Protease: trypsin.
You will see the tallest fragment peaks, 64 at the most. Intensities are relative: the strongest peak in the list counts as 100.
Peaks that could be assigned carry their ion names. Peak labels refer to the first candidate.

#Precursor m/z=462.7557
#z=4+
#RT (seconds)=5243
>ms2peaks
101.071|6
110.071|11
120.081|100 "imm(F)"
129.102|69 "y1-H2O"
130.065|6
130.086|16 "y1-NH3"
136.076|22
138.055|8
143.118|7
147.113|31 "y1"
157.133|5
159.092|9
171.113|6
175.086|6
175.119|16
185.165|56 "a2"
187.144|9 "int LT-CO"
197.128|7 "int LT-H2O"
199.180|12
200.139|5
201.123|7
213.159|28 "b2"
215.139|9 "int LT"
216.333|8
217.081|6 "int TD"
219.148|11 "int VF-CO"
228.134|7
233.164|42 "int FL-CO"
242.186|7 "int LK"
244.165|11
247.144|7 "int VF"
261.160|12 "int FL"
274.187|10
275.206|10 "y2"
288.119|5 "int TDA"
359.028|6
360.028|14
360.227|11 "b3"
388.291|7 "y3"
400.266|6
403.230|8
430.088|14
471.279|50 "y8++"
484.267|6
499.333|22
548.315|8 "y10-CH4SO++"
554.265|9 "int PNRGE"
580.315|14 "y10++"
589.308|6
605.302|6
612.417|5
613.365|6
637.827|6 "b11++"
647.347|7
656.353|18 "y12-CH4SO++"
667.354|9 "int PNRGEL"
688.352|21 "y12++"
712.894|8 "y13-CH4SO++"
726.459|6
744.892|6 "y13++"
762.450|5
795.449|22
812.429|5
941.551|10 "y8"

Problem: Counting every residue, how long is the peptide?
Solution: It contains 16 residues.

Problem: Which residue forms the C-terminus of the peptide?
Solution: K, lysine.

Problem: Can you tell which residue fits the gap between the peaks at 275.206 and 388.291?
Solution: Observed 113.085, residue mass 113.084, matched to leucine or isoleucine (L/I).

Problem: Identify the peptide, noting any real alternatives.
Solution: IVFLTDAM[Oxidation]PNRGELKK, probability 99%

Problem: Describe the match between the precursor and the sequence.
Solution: The theoretical value, m/z 462.7567, yields a relative error of -2.1 ppm.

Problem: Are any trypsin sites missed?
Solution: 2 skipped, after R11 and K15.